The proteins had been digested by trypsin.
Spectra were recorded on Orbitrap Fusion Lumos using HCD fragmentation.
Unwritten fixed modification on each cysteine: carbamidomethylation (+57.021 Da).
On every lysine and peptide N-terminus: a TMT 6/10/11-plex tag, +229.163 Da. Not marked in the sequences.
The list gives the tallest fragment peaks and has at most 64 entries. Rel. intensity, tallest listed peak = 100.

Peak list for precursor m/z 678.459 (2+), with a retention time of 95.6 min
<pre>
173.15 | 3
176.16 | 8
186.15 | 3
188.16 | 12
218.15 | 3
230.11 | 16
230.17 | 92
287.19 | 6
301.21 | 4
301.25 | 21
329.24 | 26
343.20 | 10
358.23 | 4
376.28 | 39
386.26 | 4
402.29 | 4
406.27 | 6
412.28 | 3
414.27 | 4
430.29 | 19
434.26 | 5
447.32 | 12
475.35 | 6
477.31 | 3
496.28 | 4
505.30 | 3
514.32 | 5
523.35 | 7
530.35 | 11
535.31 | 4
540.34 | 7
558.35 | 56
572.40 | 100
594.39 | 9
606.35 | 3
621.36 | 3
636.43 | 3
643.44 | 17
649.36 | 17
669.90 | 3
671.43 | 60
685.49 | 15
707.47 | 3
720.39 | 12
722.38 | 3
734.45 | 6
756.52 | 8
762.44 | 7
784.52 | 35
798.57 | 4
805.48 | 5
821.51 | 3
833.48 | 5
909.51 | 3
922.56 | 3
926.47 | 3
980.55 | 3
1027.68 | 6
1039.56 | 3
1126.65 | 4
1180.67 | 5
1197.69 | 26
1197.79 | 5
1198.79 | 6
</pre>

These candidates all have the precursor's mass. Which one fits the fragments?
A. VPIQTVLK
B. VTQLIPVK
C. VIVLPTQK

(B)

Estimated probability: 0.99
Fragment annotation: 376.28 is y1 | 475.35 is y2 | 572.40 is y3 | 685.49 is y4 | 798.57 is y5 | 1027.68 is y7 | 329.24 is b1 | 430.29 is b2 | 558.35 is b3 | 671.43 is b4 | 784.52 is b5 | 412.28 is b2-H2O | 540.34 is b3-H2O | 301.25 is a1 | 402.29 is a2 | 530.35 is a3 | 643.44 is a4 | 756.52 is a5 | 230.11 is int(TQ) | 343.20 is int(TQL) | 230.17 is tag ion